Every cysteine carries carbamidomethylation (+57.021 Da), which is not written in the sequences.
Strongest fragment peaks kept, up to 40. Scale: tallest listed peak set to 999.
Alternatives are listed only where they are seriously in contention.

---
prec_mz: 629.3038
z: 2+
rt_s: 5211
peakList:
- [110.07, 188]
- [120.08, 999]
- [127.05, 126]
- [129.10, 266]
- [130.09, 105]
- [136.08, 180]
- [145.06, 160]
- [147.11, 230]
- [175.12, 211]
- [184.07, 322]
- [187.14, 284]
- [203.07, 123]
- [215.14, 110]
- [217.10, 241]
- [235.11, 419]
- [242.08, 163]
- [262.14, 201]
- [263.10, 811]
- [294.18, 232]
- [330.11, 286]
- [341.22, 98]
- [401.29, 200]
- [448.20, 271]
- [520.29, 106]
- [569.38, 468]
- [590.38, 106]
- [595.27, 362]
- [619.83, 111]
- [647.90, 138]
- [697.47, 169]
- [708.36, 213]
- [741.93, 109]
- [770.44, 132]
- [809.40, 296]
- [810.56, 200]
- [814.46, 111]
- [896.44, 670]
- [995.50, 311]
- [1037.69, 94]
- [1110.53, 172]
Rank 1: FDVSTLFGEDK
Confidence: very strong, 99%
Next best: none in contention
Calculated mass: 1256.5925 Da | Bond coverage: 9 of 10 | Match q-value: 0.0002 | Protein: Elongation factor 3 (A0A0F7SH72) | Location: 4-14 | Taxon: Phaffia rhodozyma | Measured neutral mass: 1256.593 Da
Assignments:
- 147.11: y1
- 262.14: y2
- 448.20: y4
- 595.27: y5
- 708.36: y6
- 809.40: y7
- 896.44: y8
- 995.50: y9
- 1110.53: y10
- 263.10: b2
- 129.10: y1-H2O
- 130.09: y1-NH3
- 235.11: a2
- 187.14: internal TL-CO
- 215.14: internal TL
- 120.08: immonium F

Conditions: Source species: Phaffia rhodozyma. The sample: strain: CBS 6938; genotype: wild type; material: cells; time: 12 h culture; extract: K-ε-GG ubiquitin remnant peptide enrichment. The sample was digested using trypsin. Instrument: Q Exactive HF-X (fragmentation by HCD).